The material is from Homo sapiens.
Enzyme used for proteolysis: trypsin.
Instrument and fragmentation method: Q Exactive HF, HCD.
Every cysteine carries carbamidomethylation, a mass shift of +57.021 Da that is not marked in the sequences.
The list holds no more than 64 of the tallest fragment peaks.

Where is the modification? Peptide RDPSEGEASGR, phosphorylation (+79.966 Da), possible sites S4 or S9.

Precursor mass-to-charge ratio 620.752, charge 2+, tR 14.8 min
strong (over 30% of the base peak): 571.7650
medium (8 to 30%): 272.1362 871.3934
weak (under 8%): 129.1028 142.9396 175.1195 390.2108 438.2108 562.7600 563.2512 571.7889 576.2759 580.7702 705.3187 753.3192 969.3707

Position of the modification: S4. Written out: RDPS(ph)EGEASGR. The site that agrees with y4 at 390.2108, y6 at 576.2759 and y7 at 705.3187 is S4 and not S9.

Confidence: secure
Peak annotations: 175.1195 [y1]; 272.1362 [b2]; 390.2108 [y4]; 438.2108 [b4-H3PO4]; 571.7650 [precursor-H3PO4++]; 576.2759 [y6]; 705.3187 [y7]; 753.3192 [b7-H3PO4]; 871.3934 [y9-H3PO4]; 969.3707 [y9]